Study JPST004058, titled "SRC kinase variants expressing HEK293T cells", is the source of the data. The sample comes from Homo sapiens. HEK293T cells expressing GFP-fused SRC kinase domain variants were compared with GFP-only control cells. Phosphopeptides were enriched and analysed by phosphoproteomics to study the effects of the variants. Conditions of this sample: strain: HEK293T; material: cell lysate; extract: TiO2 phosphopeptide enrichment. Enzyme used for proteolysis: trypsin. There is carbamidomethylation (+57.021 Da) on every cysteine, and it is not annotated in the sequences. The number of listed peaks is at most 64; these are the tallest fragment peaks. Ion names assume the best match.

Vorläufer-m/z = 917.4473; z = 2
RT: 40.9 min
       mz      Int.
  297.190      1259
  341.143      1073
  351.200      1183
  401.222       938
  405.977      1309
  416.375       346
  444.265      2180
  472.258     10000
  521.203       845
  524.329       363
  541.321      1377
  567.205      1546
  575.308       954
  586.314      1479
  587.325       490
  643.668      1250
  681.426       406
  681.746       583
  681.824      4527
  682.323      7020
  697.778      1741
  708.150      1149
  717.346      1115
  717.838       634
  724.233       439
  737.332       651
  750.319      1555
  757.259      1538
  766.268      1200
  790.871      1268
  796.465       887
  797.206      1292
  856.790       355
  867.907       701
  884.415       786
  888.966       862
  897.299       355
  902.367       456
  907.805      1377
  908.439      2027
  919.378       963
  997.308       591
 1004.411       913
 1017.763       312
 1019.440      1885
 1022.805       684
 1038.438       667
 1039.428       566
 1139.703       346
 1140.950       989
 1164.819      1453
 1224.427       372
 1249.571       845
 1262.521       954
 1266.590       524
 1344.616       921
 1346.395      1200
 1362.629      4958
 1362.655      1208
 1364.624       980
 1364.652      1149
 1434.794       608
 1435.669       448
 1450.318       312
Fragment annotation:
mz,ion
586.314,y5
796.465,y7
1362.629,y11
681.824,y11^2
717.346,y12^2
790.871,y13^2
401.222,b4
472.258,b5
1038.438,b9
1344.616,y11-H2O
444.265,a5
908.439,prec-H2O^2
682.323,y11^2 isotope
Hits:
1. GPVFAPPY(+79.97)EPLPENVK (highly likely, 90%)
Modified residues: phosphorylation on Y8 | Molecular formula: C84H125N18O26P | Theoretical neutral mass: 1832.8750 Da | Mass error: +2.7 ppm | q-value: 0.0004 | Protein: DNA topoisomerase 1 (TOP1, P11387) | Residues: 224-239 | Protein's organism: Homo sapiens | Measured neutral mass: 1832.880 Da | Order taken from the database: G1-V3, P6-E9, P10-L11, P12-K16